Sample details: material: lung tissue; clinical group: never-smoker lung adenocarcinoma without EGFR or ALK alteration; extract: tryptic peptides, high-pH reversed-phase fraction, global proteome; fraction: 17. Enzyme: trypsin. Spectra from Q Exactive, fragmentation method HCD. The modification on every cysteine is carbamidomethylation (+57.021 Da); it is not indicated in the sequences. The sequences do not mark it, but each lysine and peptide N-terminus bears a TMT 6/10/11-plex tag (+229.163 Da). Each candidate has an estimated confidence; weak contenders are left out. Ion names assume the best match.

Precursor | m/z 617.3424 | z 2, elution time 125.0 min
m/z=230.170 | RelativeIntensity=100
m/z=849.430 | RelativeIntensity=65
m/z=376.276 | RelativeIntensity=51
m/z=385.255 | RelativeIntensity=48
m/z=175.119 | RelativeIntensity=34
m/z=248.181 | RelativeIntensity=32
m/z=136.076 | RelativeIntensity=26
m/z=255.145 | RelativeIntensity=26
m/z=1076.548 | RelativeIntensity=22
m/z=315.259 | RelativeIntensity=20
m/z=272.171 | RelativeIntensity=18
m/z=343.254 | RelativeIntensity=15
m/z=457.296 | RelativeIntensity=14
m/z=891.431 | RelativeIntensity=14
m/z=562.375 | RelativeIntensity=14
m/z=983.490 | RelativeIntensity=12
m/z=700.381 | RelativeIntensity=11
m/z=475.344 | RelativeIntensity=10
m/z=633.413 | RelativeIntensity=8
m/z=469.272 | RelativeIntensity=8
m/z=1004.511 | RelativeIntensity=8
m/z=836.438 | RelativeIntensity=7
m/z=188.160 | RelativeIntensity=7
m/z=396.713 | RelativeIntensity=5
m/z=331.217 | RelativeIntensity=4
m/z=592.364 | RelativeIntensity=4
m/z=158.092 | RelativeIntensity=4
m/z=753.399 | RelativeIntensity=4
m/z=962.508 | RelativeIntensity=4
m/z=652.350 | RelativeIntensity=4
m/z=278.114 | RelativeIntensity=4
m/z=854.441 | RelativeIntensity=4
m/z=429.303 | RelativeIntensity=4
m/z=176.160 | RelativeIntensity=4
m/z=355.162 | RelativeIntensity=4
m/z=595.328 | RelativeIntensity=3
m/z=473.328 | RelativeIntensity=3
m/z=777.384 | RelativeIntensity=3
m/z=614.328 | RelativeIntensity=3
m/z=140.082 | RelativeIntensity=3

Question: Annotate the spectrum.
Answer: 136.076 is imm(Y), 158.092 is y1-NH3, 175.119 is y1, 230.170 is cleaved tag, 255.145 is y2-NH3, 272.171 is y2, 278.114 is int(NY), 315.259 is a1, 343.254 is b1, 385.255 is y3, 429.303 is a2, 457.296 is b2, 592.364 is a3, 614.328 is y6, 777.384 is y7, 849.430 is b6, 891.431 is y8, 962.508 is b7

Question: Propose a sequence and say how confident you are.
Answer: INYGGDIPR [0.99]

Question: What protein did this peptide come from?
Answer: SEC14-like protein 2 (SEC14L2, O76054), residues 258 to 266.

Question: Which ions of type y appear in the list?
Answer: y1, y2, y3, y6, y7 and y8.

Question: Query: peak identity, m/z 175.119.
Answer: m/z 175.119: y1, the last residue (R), charge 1+.

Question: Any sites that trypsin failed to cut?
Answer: There are none.